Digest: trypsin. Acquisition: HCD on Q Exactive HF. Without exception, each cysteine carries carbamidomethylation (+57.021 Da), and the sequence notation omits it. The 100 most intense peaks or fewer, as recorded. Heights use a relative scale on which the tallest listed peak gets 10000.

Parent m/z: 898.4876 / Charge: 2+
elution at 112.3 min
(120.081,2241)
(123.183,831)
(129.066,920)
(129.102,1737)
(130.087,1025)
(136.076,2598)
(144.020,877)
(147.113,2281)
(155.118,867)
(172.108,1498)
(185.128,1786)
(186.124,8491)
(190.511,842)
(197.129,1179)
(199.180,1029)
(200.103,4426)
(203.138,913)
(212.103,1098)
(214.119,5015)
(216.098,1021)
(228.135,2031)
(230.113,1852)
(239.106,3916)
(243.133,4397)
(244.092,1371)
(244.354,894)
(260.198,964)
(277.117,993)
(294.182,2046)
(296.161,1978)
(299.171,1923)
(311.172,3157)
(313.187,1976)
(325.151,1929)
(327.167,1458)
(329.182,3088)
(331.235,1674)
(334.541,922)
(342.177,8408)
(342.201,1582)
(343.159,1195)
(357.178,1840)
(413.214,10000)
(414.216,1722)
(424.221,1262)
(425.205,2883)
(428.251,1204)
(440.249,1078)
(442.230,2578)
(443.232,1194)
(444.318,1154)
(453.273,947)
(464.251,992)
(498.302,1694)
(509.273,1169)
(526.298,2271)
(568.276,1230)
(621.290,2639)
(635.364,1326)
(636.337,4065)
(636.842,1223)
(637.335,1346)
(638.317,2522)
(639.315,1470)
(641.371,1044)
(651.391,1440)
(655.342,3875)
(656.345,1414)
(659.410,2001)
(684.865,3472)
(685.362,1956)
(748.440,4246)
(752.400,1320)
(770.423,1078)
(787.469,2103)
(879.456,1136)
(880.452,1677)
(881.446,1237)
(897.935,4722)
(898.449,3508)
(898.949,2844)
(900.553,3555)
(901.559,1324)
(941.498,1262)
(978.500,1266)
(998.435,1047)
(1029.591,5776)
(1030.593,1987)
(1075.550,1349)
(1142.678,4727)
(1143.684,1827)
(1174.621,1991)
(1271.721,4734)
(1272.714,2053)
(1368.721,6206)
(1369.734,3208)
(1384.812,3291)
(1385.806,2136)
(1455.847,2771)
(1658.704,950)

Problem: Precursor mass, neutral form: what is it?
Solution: Neutral mass: 1794.961 Da; formula: (m/z − 1.00728) × 2.

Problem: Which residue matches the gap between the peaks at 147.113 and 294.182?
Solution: Gap 147.069: phenylalanine (F), residue mass 147.068.

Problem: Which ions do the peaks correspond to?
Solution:
147.113,y1+
294.182,y2+
621.290,y5+
978.500,y8+
1174.621,y10+
636.337,y11++
1368.721,y12+
684.865,y12++
329.182,b3+
428.251,b4+
129.102,y1-H2O+
130.087,y1-NH3+
311.172,b3-H2O+
120.081,immonium F
636.842,y11++ isotope
685.362,y12++ isotope
1369.734,y12+ isotope

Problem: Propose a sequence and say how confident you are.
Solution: LSQVPPPVMLLPDDFK
Estimated probability: 99%
Runners-up: none in contention

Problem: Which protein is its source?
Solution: Phosphatidylinositol 5-phosphate 4-kinase type-2 gamma (PIP4K2C, Q8TBX8), residues 62 to 77.

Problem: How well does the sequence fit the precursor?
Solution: Against the calculated m/z of 898.4868, the error is +0.9 ppm.